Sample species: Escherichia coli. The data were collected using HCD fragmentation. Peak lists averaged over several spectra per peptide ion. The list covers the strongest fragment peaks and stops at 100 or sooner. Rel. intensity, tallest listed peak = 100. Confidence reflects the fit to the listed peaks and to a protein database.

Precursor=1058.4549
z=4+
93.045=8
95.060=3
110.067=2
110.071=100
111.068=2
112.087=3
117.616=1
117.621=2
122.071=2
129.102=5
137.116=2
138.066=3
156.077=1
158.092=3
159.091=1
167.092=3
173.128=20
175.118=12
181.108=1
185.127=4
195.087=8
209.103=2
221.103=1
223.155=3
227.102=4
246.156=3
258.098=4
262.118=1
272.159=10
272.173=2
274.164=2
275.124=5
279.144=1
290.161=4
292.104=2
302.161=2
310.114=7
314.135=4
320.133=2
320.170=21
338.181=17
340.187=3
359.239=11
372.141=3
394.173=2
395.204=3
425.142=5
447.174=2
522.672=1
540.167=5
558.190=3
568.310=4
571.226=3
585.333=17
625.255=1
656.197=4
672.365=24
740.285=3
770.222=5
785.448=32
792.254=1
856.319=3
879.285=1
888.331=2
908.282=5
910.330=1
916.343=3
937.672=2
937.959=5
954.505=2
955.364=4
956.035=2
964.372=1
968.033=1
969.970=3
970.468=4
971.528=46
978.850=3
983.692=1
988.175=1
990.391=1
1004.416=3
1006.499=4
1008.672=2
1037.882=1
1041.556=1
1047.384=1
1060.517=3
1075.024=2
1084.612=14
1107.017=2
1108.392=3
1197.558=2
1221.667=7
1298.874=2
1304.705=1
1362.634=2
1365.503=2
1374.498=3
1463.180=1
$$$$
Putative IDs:
#1 SIHGDDDDHDHAEKSDEDHHHGDFNM(ox)HLWLSPEIAR, probable, 90%
Modified residues: oxidation on M26
Monoisotopic mass: 4229.7907 Da
Share of listed intensity explained: 73%
Matched peaks: {"imm H": 110.07, "y8": 971.53, "y7": 785.45, "y6": 672.37, "b3-H2O": 320.17, "a2": 173.13, "y5": 585.33, "b3": 338.18, "y9": 1084.61, "y1": 175.12, "y3": 359.24, "internal HG": 195.09, "internal HGD": 310.11, "y10": 1221.67, "y16-CH4SO^2+": 937.96, "internal HH": 275.12, "internal HGDD": 425.14, "y16^2+ isotope": 970.47, "internal SPE": 314.14, "internal PE": 227.10, "y5-NH3": 568.31, "internal IA": 185.13, "internal PEI": 340.19, "internal HG-CO": 167.09, "y1-NH3": 158.09, "y16^2+": 969.97, "b7": 740.29, "b4": 395.20, "y2": 246.16, "imm R-NH3": 112.09, "y18^2+": 1107.02, "y18-CH4SO^2+": 1075.02, "y8-NH3": 954.51, "internal HA": 209.10, "internal HHGD": 447.17, "y11-CH4SO": 1304.71, "internal HA-CO": 181.11, "imm W": 159.09, "b6": 625.26, "internal FN": 262.12}